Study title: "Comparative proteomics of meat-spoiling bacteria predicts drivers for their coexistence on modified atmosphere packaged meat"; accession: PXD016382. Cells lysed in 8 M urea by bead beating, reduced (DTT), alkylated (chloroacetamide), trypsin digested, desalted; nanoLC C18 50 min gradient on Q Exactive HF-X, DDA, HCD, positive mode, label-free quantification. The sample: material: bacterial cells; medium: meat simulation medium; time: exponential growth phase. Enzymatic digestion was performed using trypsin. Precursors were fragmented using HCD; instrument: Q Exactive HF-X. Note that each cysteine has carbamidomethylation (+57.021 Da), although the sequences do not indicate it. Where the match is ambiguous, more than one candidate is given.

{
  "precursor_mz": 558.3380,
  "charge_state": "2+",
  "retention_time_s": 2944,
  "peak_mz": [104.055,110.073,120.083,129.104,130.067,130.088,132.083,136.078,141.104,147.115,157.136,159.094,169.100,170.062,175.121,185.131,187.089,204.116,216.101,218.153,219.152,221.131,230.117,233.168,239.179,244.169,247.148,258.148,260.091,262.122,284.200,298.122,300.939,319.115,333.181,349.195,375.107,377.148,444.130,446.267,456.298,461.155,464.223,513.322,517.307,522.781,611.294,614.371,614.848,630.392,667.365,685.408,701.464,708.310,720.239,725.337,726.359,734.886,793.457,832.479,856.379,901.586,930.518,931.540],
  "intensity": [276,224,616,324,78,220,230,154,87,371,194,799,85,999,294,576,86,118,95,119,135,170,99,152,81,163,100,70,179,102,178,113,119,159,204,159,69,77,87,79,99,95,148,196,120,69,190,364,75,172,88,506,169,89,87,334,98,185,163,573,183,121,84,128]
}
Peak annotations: immonium F at 120.083; b(2) at 185.131; y(8) at 832.479; y(7) at 685.408; y(6) at 614.371; y(1) at 175.121; y(5) at 513.322; a(2) at 157.136; b(3) at 284.200; y(9) at 931.540; int ATG at 230.117; y(4) at 456.298
Assignment: LAVFATGPAIR
ID confidence: 0.99
Formula: C52H86N14O13
Mass error: +10.4 ppm
Bonds covered: 7 of 10
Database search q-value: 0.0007
Protein: Aquaporin (CKN69_02150, A0A2R8A204)
Protein positions: 118-128
Species: Carnobacterium divergens
Precursor neutral mass: 1114.661 Da
Order not fixed by the main ion series: L1-A2, P8-I10